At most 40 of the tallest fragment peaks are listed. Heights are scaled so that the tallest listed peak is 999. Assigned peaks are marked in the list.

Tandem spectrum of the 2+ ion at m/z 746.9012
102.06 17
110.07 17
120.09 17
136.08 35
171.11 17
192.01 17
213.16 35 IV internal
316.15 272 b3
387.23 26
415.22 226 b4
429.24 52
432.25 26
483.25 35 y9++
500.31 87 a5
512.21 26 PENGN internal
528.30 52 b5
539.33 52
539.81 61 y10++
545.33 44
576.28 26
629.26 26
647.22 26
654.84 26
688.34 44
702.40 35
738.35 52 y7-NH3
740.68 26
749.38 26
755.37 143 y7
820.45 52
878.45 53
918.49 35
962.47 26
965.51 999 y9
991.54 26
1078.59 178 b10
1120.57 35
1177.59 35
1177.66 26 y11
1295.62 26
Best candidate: SDIVLPIPENGNPK
Confidence: 0.90
Competing matches: -
Modified residues: none
Formula: C66H109N17O22
Share of listed intensity explained: 72%
Backbone bonds with an ion: 5 of 13
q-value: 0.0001
Order taken from the database: S1-I3, P6-I7, P8-N10, G11-K14

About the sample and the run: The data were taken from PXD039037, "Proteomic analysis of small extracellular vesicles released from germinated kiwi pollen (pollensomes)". Sample: Actinidia chinensis. The peptides come from proteins digested with trypsin. Instrument of acquisition: TripleTOF 6600.